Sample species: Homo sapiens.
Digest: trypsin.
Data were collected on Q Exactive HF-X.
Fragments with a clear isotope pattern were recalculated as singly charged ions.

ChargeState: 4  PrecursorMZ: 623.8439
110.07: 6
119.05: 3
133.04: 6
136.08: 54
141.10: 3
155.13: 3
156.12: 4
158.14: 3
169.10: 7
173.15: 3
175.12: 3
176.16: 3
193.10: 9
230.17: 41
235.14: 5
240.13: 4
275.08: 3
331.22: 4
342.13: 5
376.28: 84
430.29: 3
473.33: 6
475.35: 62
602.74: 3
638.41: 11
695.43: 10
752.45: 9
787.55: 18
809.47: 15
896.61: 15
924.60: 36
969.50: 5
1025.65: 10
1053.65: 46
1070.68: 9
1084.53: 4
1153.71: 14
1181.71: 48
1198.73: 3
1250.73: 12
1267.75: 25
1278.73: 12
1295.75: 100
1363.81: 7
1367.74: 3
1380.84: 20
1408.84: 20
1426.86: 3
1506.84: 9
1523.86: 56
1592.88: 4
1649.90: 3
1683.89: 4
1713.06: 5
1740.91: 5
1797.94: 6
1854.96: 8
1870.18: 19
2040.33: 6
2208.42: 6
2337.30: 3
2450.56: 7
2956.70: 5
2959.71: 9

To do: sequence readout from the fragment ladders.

Given a precursor m/z of 623.8439 and a charge of 4+, the neutral mass equals 2491.346 Da.

y ladder (C-terminus first), start = water + proton (19.018):
y1 376.28: +357.26 = K(+229.16)
y2 475.35: +99.07 = V
y3 638.41: +163.06 = Y
y4 695.43: +57.02 = G
y5 752.45: +57.02 = G
y6 809.47: +57.02 = G
y7 969.50: +160.03 = C(+57.02)
y8 1084.53: +115.03 = D
Beyond the last y ion, up to the whole peptide (MH+): 1407.82 = an unread stretch

The b series goes from the N-terminus, and its starting value is a proton (1.007):
b1 331.22: +330.21 = T with the terminal +229.16
b2 430.29: +99.07 = V
b3 787.55: +357.26 = K(+229.16)
b4 924.60: +137.05 = H
b5 1053.65: +129.05 = E
b6 1181.71: +128.06 = Q
b7 1295.75: +114.04 = N
b8 1408.84: +113.09 = L/I
b9 1523.86: +115.02 = D
b10 1683.89: +160.03 = C(+57.02)
b11 1740.91: +57.02 = G
b12 1797.94: +57.03 = G
b13 1854.96: +57.02 = G
Last b ion to whole peptide (MH+, less water): 619.38 = an unread stretch

Peptide: [TMT6plex]-TVK[TMT6plex]HEQNIDC[Carbamidomethyl]GGGYVK[TMT6plex] | calculated mass: 2491.346 Da. Telling L from I takes more than these masses.

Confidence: very high, 99%
Peak assignments: y1 376.28, y2 475.35, y3 638.41, y4 695.43, y5 752.45, y6 809.47, y7 969.50, y8 1084.53, b1 331.22, b2 430.29, b3 787.55, b4 924.60, b5 1053.65, b6 1181.71, b7 1295.75, b8 1408.84, b9 1523.86, b10 1683.89, b11 1740.91, b12 1797.94, b13 1854.96, b7-NH3 1278.73, b9-NH3 1506.84, a4 896.61, a5 1025.65, a6 1153.71, a7 1267.75, a8 1380.84, int(C[Carbamidomethyl]GG) 275.08, immonium H 110.07, immonium C(cam) 133.04, immonium Y 136.08, intact tag 230.17